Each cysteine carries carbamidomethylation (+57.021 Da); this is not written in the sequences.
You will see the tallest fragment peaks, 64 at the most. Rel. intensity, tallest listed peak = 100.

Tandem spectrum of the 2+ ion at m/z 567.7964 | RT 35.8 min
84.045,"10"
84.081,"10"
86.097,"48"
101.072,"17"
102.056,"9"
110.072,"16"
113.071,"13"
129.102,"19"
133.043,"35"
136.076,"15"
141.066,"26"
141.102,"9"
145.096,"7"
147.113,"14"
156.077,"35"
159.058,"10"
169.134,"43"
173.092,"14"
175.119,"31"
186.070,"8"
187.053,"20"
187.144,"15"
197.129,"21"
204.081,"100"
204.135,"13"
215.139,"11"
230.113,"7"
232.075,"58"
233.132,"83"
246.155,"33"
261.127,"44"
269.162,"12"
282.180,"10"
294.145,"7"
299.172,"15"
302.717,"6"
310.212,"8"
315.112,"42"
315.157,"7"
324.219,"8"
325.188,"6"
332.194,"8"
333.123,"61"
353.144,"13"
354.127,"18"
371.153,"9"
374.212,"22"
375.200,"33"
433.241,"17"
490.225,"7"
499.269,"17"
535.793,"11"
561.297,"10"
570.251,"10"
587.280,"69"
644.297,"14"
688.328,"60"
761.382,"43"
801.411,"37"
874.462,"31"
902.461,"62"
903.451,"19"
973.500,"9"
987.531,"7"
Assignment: M[+15.9949]LLAEQTQGK
Match probability: 99%
Competing matches: none close
Mods: oxidation on M1 | Chemical formula: C47H83N13O17S | Theoretical neutral mass: 1133.5751 Da | Error: +2.8 ppm | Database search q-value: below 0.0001 | Observed mass: 1133.578 Da | Order not fixed by the main ion series: M1-L2, A4-E5
Assigned peaks:
* 84.045 = Imm-E-18
* 84.081 = Imm-K-17
* 86.097 = Imm-L/I
* 101.072 = Imm-Q
* 102.056 = Imm-E
* 129.102 = y1-18
* 147.113 = y1
* 197.129 = b2-64
* 204.135 = y2
* 233.132 = a2
* 261.127 = b2
* 310.212 = b3-64
* 332.194 = y3
* 374.212 = b3
* 433.241 = y4
* 535.793 = parent-64^2
* 561.297 = y5
* 761.382 = y7
* 874.462 = y8
Another precursor seems to contribute: CATITPDEAR (2+), giving y1 175.119, b2 232.075, y2 246.155, b3 333.123, y3 375.200, y4 490.225, y5 587.280, y6 688.328, y7 801.411, y8 902.461, y9 973.500

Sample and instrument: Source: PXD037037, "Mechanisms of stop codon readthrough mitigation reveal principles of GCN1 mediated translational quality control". The study covers Caenorhabditis elegans and Homo sapiens. Protein cleavage by trypsin. Tandem mass spectra were obtained on Q Exactive HF by means of HCD fragmentation.